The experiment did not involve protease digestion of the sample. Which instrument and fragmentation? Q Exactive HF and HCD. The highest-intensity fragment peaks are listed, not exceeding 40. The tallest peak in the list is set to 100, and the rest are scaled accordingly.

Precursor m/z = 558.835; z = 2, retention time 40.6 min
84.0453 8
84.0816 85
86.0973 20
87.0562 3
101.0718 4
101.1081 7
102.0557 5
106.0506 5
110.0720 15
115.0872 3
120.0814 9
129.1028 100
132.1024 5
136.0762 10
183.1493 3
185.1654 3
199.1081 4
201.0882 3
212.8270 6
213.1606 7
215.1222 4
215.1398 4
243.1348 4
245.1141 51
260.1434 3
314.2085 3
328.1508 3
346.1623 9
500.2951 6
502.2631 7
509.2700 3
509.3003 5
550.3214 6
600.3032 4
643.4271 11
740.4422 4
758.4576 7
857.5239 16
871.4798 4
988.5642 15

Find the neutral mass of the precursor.
It is 1115.655 Da, since (m/z − 1.00728) × 2 gives that value.

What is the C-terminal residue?
It is valine (V).

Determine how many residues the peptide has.
10 amino acid residues.

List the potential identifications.
- KMVDLRGAKV [99%]

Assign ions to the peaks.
[(84.0816, "imm K-NH3"), (86.0973, "imm L/I"), (101.1081, "a1"), (260.1434, "b2"), (500.2951, "b9++"), (550.3214, "parent-NH3++"), (643.4271, "y6"), (740.4422, "y7-H2O"), (758.4576, "y7"), (857.5239, "y8"), (871.4798, "b8"), (988.5642, "y9")]

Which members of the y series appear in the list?
y6, y7, y8 and y9.

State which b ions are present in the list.
b2, b8 and b9.